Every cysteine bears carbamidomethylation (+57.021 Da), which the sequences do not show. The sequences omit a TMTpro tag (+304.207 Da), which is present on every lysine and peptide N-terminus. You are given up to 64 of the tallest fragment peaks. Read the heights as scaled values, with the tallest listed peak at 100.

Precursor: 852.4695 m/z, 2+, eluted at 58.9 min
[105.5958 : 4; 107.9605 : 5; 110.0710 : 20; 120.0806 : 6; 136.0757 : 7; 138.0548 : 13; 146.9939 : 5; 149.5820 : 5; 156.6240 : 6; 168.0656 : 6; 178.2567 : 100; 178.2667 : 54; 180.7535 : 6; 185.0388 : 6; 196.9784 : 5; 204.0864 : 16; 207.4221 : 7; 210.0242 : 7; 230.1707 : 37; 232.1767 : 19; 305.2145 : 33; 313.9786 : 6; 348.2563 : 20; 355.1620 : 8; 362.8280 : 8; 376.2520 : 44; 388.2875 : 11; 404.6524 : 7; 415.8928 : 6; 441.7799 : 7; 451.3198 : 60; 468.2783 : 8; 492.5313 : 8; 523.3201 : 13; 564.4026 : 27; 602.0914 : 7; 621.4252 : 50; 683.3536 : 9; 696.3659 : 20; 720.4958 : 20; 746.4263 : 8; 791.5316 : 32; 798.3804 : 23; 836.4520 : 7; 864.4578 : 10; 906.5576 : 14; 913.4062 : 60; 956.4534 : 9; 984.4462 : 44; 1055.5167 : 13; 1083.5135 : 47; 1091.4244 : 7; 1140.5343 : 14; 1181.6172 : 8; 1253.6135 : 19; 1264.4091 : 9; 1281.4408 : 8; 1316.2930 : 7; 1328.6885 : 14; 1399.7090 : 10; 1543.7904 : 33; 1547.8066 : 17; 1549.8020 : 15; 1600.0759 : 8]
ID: AFCDDAVGLK
Assignment confidence: very high
PTMs: only the fixed ones
Theoretical neutral mass: 1702.9209 Da
Intensity explained: 51%
Bond coverage: 9 of 9
From protein: Rap1 GTPase-activating protein 2 (Rap1gap2, Q5SVL6)
Protein positions: 207-216
Taxon: Mus musculus
Order not shown by the fragments: none
Peak identities: {"451.32": "y(1)", "564.40": "y(2)", "621.43": "y(3)", "720.50": "y(4)", "791.53": "y(5)", "906.56": "y(6)", "1181.62": "y(8)", "1328.69": "y(9)", "376.25": "b(1)", "523.32": "b(2)", "683.35": "b(3)", "798.38": "b(4)", "913.41": "b(5)", "984.45": "b(6)", "1083.51": "b(7)", "1140.53": "b(8)", "1253.61": "b(9)", "348.26": "a(1)", "956.45": "a(6)", "1055.52": "a(7)", "120.08": "immonium F", "305.21": "tag ion"}

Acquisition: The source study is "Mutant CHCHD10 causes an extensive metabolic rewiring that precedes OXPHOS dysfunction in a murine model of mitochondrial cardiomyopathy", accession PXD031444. The sample analysed here came from Mus musculus. Sample conditions: material: heart. The digest was prepared with trypsin. Instrument: Orbitrap Fusion Lumos (fragmentation by HCD).